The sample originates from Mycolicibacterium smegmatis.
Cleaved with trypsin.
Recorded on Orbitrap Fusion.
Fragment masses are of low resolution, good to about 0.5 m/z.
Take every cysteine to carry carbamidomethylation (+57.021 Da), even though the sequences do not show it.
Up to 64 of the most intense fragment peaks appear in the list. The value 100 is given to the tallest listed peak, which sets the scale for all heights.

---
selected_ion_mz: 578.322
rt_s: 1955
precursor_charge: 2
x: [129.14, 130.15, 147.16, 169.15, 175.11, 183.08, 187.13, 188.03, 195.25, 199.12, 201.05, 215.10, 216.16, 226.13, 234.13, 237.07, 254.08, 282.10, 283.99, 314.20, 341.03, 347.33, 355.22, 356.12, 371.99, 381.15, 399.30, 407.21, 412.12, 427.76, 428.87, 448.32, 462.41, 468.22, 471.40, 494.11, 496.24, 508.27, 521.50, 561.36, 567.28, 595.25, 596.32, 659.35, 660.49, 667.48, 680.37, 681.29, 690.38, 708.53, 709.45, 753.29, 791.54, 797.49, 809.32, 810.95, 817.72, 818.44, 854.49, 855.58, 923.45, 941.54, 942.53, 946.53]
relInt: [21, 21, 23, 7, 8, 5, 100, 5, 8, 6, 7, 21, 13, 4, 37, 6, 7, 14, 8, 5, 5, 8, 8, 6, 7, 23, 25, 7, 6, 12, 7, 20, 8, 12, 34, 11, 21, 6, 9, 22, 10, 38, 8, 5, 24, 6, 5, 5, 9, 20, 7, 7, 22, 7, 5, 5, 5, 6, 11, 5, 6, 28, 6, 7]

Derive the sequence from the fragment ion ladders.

With m/z 578.322 and charge 2+, the precursor has a neutral mass of 1154.629 Da.

y series, read from the C-terminus, starting from water plus a proton (19.018):
y1 147.16: +128.14 = K/Q
y2 234.13: +86.97 = S
y3 347.33: +113.20 = L/I
y4 448.32: +100.99 = T
y5 561.36: +113.04 = L/I
y6 660.49: +99.13 = V
y7 797.49: +137.00 = H
y8 854.49: +57.00 = G
y9 941.54: +87.05 = S
Subtract the last y ion from the whole peptide (MH+): 214.10 = perhaps D + V, or L/I + T (order unknown)

b series, read from the N-terminus, beginning at a proton (1.007):
b2 215.10: +214.09 = perhaps D + V, or L/I + T (order unknown)
b? 496.24: +281.14 = an unresolved gap
b? 595.25: +99.01 = V
b? 809.32: +214.07 = perhaps D + V, or L/I + T (order unknown)
From the last b ion to the whole peptide (MH+ - H2O): 328.31 = an unresolved gap

Putting the steps together: [gap 214.09]SGHVLTLS(K/Q). This is not a full sequence. Mass does not tell L from I, so L stands for either.

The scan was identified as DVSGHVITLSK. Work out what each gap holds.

Gap 214.09 -> DV (214.095)
Its calculated mass is 1154.630 Da, and the precursor gives 1154.629.

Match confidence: secure
What each peak is:
* 147.16 = y1
* 234.13 = y2
* 347.33 = y3
* 448.32 = y4
* 561.36 = y5
* 660.49 = y6
* 797.49 = y7
* 399.30 = y7++
* 854.49 = y8
* 427.76 = y8++
* 941.54 = y9
* 471.40 = y9++
* 215.10 = b2
* 496.24 = b5
* 595.25 = b6
* 809.32 = b8
* 129.14 = y1-H2O
* 130.15 = y1-NH3
* 923.45 = y9-H2O
* 690.38 = b7-H2O
* 187.13 = a2
* 468.22 = a5
* 567.28 = a6
* 680.37 = a7
* 596.32 = b6 isotope
* 855.58 = y8 isotope
* 942.53 = y9 isotope